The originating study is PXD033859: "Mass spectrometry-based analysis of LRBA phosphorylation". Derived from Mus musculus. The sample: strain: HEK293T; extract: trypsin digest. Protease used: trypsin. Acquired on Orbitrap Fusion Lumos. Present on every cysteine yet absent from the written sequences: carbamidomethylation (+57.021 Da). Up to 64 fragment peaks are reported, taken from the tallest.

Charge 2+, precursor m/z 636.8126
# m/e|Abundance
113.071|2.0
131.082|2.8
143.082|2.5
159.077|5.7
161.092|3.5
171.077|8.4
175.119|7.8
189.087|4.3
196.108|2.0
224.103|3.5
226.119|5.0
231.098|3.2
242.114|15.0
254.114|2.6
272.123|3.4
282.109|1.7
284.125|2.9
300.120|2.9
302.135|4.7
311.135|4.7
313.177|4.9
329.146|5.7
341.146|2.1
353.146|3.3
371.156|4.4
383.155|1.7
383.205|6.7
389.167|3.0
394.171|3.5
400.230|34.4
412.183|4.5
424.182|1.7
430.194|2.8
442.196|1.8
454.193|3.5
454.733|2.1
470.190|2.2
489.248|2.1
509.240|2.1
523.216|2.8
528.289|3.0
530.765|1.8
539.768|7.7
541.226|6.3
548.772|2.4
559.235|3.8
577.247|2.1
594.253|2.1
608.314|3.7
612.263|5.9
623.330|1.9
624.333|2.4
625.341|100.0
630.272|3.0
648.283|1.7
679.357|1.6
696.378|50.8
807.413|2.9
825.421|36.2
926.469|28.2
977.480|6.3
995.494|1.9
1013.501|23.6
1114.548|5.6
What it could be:
* ASTSTEAPQPQR (very strong, 99%)
Modifications: none | Molecular formula: C51H85N17O21 | Theoretical neutral mass: 1271.6106 Da | Precursor mass error: +0.0 ppm | From protein: Lipopolysaccharide-responsive and beige-like anchor protein (Lrba, Q9ESE1) | Residues: 1257-1268 | Measured neutral mass: 1271.611 Da
Labelled peaks: 625.341 = y5 | 696.378 = y6 | 825.421 = y7 | 400.230 = y3 | 926.469 = y8 | 1013.501 = y9 | 242.114 = b3-H2O | 171.077 = internal ST-H2O | 175.119 = y1 | 383.205 = y3-NH3 | 159.077 = b2 | 329.146 = b4-H2O | 1114.548 = y10 | 226.119 = internal PQ | 302.135 = internal TEA | 189.087 = internal ST | 559.235 = b6-H2O | 608.314 = y5-NH3 | 161.092 = internal ST-CO | 231.098 = internal TE | 528.289 = y4 | 389.167 = internal STEA | 630.272 = b7-H2O | 807.413 = y7-H2O | 284.125 = internal TEA-H2O | 131.082 = a2 | 430.194 = b5-H2O | 548.772 = y10-H2O++ | 577.247 = b6 | 454.733 = y8-H2O++ | 995.494 = y9-H2O | 648.283 = b7 | 679.357 = y6-NH3